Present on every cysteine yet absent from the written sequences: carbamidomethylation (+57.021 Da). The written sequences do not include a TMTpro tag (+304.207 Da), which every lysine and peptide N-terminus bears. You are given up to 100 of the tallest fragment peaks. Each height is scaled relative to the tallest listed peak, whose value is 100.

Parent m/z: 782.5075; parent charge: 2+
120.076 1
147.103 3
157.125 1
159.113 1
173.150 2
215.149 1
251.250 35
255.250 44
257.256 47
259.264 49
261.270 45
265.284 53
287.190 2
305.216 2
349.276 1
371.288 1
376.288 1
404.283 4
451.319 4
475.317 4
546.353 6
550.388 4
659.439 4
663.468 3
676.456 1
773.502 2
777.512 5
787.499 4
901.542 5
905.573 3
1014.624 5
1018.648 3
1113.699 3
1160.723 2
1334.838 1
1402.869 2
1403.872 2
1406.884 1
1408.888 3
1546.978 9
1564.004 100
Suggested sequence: VAALQNLVK (prob. 0.90)
Mods: only the fixed ones; Formula: C59[13C]14H128N14[15N]4O18; Calculated monoisotopic mass: 1563.0005 Da; Matched intensity: 35%; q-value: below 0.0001; Precursor neutral mass: 1563.000 Da; Order not fixed by the main ion series: none
Identified fragments: 451.319 is y1 | 550.388 is y2 | 663.468 is y3 | 777.512 is y4 | 905.573 is y5 | 1018.648 is y6 | 1160.723 is y8 | 404.283 is b1 | 475.317 is b2 | 546.353 is b3 | 659.439 is b4 | 787.499 is b5 | 901.542 is b6 | 1014.624 is b7 | 1113.699 is b8 | 376.288 is a1 | 773.502 is p-18^2 | 1564.004 is p | 305.216 is intact tag

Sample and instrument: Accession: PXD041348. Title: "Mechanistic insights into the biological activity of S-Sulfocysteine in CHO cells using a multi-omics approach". The sample originates from Cricetulus griseus. Experimental condition: run type: fraction series; strain: CHO-K1 GS; material: cells; extract: tryptic peptides, high pH reversed-phase fraction; fraction: fraction 4. Digestion: trypsin. Instrument: timsTOF Pro.